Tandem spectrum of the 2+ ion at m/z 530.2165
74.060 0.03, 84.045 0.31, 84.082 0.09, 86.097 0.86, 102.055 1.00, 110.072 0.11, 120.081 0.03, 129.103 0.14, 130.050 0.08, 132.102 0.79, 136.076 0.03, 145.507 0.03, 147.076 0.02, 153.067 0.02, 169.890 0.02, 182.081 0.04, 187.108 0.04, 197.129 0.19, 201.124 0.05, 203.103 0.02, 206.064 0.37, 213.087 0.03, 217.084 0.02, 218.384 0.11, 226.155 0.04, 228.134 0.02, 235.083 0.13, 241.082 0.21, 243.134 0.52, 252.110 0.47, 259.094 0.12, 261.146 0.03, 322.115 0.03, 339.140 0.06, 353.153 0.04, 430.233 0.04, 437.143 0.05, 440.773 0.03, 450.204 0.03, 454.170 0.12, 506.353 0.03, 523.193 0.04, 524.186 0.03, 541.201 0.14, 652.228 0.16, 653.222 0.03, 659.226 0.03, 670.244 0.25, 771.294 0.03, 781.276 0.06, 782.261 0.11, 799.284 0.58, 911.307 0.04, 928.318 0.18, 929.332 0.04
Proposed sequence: NHSDSEEEL, 0.99
Modifications: none | Elemental formula: C41H62N12O21 | Theoretical neutral mass: 1058.4152 Da | Error: +3.0 ppm | Matched intensity: 77% | Bonds covered: 7 of 8 | Protein match: Reticulophagy regulator 3 (RETREG3, Q86VR2) | Position in protein: 256-264 | Protein's organism: Homo sapiens | Residues whose order the peaks leave open: N1-H2
Assigned peaks:
74.060 0.03 [unknown], 84.045 0.31 [imm(E-H2O)], 84.082 0.09 [unknown], 86.097 0.86 [imm(L/I)], 102.055 1.00 [imm(E)], 110.072 0.11 [imm(H)], 120.081 0.03 [unknown], 129.103 0.14 [unknown], 130.050 0.08 [unknown], 132.102 0.79 [y1], 136.076 0.03 [unknown], 145.507 0.03 [unknown], 147.076 0.02 [unknown], 153.067 0.02 [unknown], 169.890 0.02 [unknown], 182.081 0.04 [unknown], 187.108 0.04 [unknown], 197.129 0.19 [unknown], 201.124 0.05 [unknown], 203.103 0.02 [unknown], 206.064 0.37 [unknown], 213.087 0.03 [unknown], 217.084 0.02 [SE internal], 218.384 0.11 [unknown], 226.155 0.04 [unknown], 228.134 0.02 [unknown], 235.083 0.13 [b2-NH3], 241.082 0.21 [EE-H2O internal], 243.134 0.52 [y2-H2O], 252.110 0.47 [b2], 259.094 0.12 [EE internal], 261.146 0.03 [y2], 322.115 0.03 [b3-NH3], 339.140 0.06 [b3], 353.153 0.04 [unknown], 430.233 0.04 [unknown], 437.143 0.05 [b4-NH3], 440.773 0.03 [unknown], 450.204 0.03 [unknown], 454.170 0.12 [b4], 506.353 0.03 [unknown], 523.193 0.04 [b5-H2O], 524.186 0.03 [unknown], 541.201 0.14 [b5], 652.228 0.16 [b6-H2O], 653.222 0.03 [b6-NH3], 659.226 0.03 [unknown], 670.244 0.25 [b6], 771.294 0.03 [a7], 781.276 0.06 [b7-H2O], 782.261 0.11 [b7-NH3], 799.284 0.58 [b7], 911.307 0.04 [b8-NH3], 928.318 0.18 [unknown], 929.332 0.04 [unknown]

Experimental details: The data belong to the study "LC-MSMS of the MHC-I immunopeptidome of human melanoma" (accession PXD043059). The sample comes from Homo sapiens. Recorded for this sample: extract: MHC class I immunoprecipitated peptides. Proteolytic digestion was not part of the sample preparation. MS used: orbitrap.